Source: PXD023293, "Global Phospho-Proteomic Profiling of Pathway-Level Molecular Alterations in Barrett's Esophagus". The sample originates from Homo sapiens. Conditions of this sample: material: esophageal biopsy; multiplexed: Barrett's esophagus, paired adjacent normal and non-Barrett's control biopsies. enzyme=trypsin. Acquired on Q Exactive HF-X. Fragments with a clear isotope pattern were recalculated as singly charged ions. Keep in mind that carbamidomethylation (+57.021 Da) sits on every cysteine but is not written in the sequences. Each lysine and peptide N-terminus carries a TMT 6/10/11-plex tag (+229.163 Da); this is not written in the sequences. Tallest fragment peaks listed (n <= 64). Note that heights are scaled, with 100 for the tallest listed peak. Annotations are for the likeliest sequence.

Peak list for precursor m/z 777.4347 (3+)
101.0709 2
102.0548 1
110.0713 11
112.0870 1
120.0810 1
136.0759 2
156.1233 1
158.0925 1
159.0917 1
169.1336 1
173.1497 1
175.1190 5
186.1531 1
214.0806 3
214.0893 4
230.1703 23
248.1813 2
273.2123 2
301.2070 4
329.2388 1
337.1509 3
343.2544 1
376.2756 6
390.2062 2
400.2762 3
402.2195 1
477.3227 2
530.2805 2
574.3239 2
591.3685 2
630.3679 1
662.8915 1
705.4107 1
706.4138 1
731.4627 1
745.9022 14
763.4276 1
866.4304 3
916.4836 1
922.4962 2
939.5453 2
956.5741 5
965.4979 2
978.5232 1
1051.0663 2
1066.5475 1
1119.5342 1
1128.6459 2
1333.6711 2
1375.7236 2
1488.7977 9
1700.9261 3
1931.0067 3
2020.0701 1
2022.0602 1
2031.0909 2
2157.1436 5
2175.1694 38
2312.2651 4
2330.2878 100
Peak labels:
  376.28 y1+ +K
  591.37 y3+ +SQ
  705.41 y4+ +N
  978.52 y6+ +SW
  1700.93 y13+
  1931.01 y15+ +TE
  301.21 b1+ +A
  400.28 b2+ +V
  630.37 b4+ +TE
  956.57 b7+ +LGR
  939.55 b7-NH3+
  273.21 a1+
  2330.29 p+
  101.07 imm Q
  102.05 imm E
  112.09 imm R-NH3
  159.09 imm W
  230.17 cleaved tag
Leading candidate: AVTELGRPVAESWNSQK
Assignment confidence: high
PTMs: only the fixed ones
Elemental formula: C97[13C]8H170N26[15N]2O31
Mass error: +1.1 ppm
Explained intensity: 52%
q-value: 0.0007
Protein match: HLA class II histocompatibility antigen, DR beta 3 chain (HLA-DRB3, P79483)
Residues: 78-94
Species: Homo sapiens
Order not shown by the fragments: T3-E4, L5-R7, P8-E11, S12-W13, S15-Q16